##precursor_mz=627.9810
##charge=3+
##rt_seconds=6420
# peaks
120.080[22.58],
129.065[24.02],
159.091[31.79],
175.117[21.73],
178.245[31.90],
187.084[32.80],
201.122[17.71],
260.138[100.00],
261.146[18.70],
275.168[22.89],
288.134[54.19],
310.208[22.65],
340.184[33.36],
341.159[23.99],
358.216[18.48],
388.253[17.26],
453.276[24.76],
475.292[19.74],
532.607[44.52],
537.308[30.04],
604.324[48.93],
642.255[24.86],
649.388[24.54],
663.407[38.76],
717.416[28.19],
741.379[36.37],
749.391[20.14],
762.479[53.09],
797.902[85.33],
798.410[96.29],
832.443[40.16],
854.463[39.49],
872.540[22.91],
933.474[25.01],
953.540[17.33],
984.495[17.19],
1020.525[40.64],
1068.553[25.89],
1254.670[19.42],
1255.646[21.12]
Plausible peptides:
- TWPGWWDVLHSELGAK (99%)
Precursor error: +0.1 ppm; Explained intensity: 51%; Cleavages seen: 10 of 15; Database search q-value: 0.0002; Neutral mass: 1880.921 Da; Residues whose order the peaks leave open: T1-W2, G4-W5, S11-E12, G14-K16
Peak identities: 129.07 [int. GA], 159.09 [imm W], 201.12 [y2-17], 260.14 [a2], 275.17 [y3], 288.13 [b2], 341.16 [int. WPG], 388.25 [y4], 604.32 [y6], 741.38 [y7], 749.39 [y13^2], 797.90 [y14^2], 798.41 [y14^2+i], 854.46 [y8], 953.54 [y9], 1068.55 [y10], 1254.67 [y11]

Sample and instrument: The sample: organism: Saccharomyces cerevisiae. The digestion used trypsin. The spectra were recorded with HCD fragmentation.